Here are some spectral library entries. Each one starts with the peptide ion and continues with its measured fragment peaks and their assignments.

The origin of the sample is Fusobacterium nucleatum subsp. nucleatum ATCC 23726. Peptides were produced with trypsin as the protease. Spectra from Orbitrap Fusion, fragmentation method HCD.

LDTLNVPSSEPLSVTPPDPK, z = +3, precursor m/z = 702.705
173.452 21
183.113 13
183.149 22 int PL-CO
185.092 8 int PS
186.124 7
187.144 12 int TL-CO
200.140 98
201.124 13 a2
211.108 7 b2-H2O
211.144 9 int PL
215.139 19 int TL
217.082 10 int DT
226.155 9 y2-H2O
228.135 41
229.119 27 b2
230.077 10
244.166 69 y2
254.114 8
258.145 10
260.197 34
275.172 10
280.166 10 int PLS-H2O
298.176 11 int PLS
310.140 52 int PPD
312.156 50 b3-H2O
329.183 8 int TLN
330.167 79 b3
357.177 13
373.282 11
374.241 13
379.235 8
383.157 10
397.245 18 int PLSV
401.167 22 int PSSE
411.188 17 int TPPD
415.256 14 a4
425.204 8
425.241 24 b4-H2O
443.251 38 b4
456.247 9 y4
474.329 29
487.325 13
498.294 8 int PLSVT
535.288 9 y5-H2O
540.268 7 b5-NH3
543.278 12
553.299 100 y5
557.294 8 b5
558.363 12
598.295 10
638.352 10 b6-H2O
639.339 7 b6-NH3
654.347 32 y6
656.363 19 b6
684.431 8
692.290 11
753.415 11 b7
807.425 10
840.447 31 b8
849.483 12
978.525 9
1049.563 14
1050.579 23 y10
1178.605 19
Posterior probability: 0.99

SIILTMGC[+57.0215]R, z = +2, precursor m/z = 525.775
102.055 6
104.053 3 Imm-M
120.081 24
128.107 4
129.103 17
130.050 2
130.087 5
136.076 11
147.113 10
158.093 4 y1-NH3
169.061 5
173.129 100 a2
175.119 12 y1
185.165 17
187.072 6
187.145 2 int LT-CO
199.181 19 int II-CO
201.124 54 b2
205.100 2
213.160 10
215.140 3 int LT
218.060 5 int GC[+57.0215]
226.119 2
227.176 8 int II
233.129 3
233.166 10
256.166 3
261.160 3
262.141 5
269.187 4
276.135 3
276.172 3
278.154 6
296.198 2 b3-H2O
298.104 2
309.120 2
310.214 3 int ILT-H2O
314.209 14 b3
318.124 7 y2-NH3
328.224 4 int ILT
349.192 9
355.126 4
375.146 13 y3-NH3
377.168 4
392.172 16 y3
462.276 4
474.200 3
488.201 2
506.187 7 y4-NH3
523.213 23 y4
533.313 7
576.264 7
580.235 5
607.236 5 y5-NH3
624.261 74 y5
634.246 2
719.335 7 y6-H2O
720.324 3 y6-NH3
723.337 8
737.346 63 y6
806.413 3
832.420 3 y7-H2O
836.422 7
850.430 46 y7
Posterior probability: 0.99

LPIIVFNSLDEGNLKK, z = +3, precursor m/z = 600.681
147.113 27 y1
173.453 11
175.119 27
183.150 82 a2
185.165 19
193.098 43
199.181 52
201.124 38
211.145 68 b2
213.087 12
213.160 12
219.150 14
221.093 19
227.176 28
228.171 13
229.119 35
231.098 27
231.113 46
235.145 22
244.166 20
245.077 11
249.124 52
258.109 16
259.109 13
262.140 32
263.140 11
275.208 16 y2
277.119 15
282.182 11
324.229 51 b3
342.131 19
353.219 33
360.141 15
375.225 25
377.197 45
384.156 33
416.142 13 int DEGN
423.298 29 int PIIV
437.313 17 b4
466.304 22
488.309 16
492.225 24
529.227 11
536.382 18 b5
559.354 31 y5
570.366 11 int PIIVF
605.309 51
630.384 23
649.392 13
688.401 30 y6
713.914 11
718.394 98
726.396 14
803.428 73 y7
817.462 56
840.521 100
916.511 18 y8
955.466 11
968.616 23
980.525 29
1003.542 21 y9
1084.508 13
1117.582 21 y10
1264.655 20 y11
Posterior probability: 0.99

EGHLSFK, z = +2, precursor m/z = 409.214
102.055 14 a1
110.071 87 Imm-H
120.081 62 Imm-F
129.102 93 y1-H2O
130.086 80 y1-NH3
136.076 50
138.066 5
141.066 5
147.113 94 y1
158.093 5
159.077 4 a2
167.093 9 int GH-CO
169.061 6 b2-H2O
173.129 10 int LS-CO
175.119 14
178.061 5
183.113 8 int LS-H2O
195.088 25 int GH
201.124 18 int LS
203.067 11
204.135 5
207.113 23 int SF-CO
223.156 16 int HL-CO
234.169 6
235.108 6 int SF
239.625 5
242.187 4
245.077 13
245.125 5
251.151 26 int HL
260.197 25
262.130 10
276.171 6 y2-H2O
278.125 37
290.162 9
293.114 4
294.182 27 y2
299.140 6
302.162 5
306.120 100 b3-H2O
308.172 8 int GHL
316.182 14 y5^2+
320.172 5 int HLS-H2O
324.131 37 b3
332.110 6
338.183 7 int HLS
360.104 12
361.220 6
375.225 5
377.194 4
381.214 30 y3
391.209 27
395.205 4 int GHLS
419.205 19 b4-H2O
437.215 5 b4
447.137 14
478.241 6
488.226 24
490.263 10
494.298 18 y4
504.267 5
506.237 21 b5-H2O
653.325 6
706.326 10
Posterior probability: 0.99

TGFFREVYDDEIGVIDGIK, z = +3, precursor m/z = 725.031
159.077 9 b2
169.134 6
173.450 15
186.124 11
187.144 14
193.097 6
197.129 10
199.181 7
214.119 8
215.139 17 int EI-CO
216.098 12
231.061 7 int DD
243.134 8 int EI
244.093 6
245.077 12 int DE
260.197 5 y2
262.140 17
270.182 6 int IGV
279.098 8 int YD
286.140 11 int IDG
311.172 12
312.156 6
315.167 6
317.219 39 y3
329.146 8
329.183 7
360.104 8 int DDE
371.229 5
375.225 8
385.209 6 int GVID
394.125 7 int YDD
405.219 10
414.236 7 y4-H2O
432.246 27 y4
442.231 12
506.265 11
527.320 7 y5-H2O
545.331 28 y5
555.315 5
609.317 7 b5
635.308 8
644.398 11 y6
701.421 100 y7
710.364 7 a6
738.359 16 b6
748.392 13
809.432 18 a7
814.505 23 y8
837.427 31 b7
861.477 5
925.408 12
943.548 5 y9
972.497 8 a8
1000.491 15 b8
1009.479 9
1058.575 7 y10
1072.477 8
1115.516 18 b9
1129.502 6
1220.570 6
1221.574 6
1230.545 55 b10
1331.591 12 a11
1359.588 44 b11
Posterior probability: 0.99